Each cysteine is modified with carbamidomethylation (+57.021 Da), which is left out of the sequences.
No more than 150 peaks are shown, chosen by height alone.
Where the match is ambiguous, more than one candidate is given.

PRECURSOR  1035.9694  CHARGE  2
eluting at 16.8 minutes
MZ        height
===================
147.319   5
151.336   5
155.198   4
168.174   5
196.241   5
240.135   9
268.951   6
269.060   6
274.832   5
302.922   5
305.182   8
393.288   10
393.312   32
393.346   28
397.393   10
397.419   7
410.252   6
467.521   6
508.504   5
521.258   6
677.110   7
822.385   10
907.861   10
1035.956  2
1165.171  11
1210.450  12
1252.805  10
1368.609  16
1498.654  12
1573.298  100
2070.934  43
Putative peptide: TTEKNESQTETATESETGK
Conf.: 0.60
Assignments: 2070.934 -> parent, 1368.609 -> y13, 822.385 -> y8, 305.182 -> y3, 521.258 -> y5

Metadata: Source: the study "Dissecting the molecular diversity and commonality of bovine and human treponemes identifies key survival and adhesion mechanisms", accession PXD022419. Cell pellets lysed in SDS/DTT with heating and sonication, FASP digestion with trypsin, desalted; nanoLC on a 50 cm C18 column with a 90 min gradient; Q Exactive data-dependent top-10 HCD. Experimental condition: organism: Treponema phagedenis; material: cell pellet. The proteins had been digested by trypsin. Note that the instrument was Q Exactive.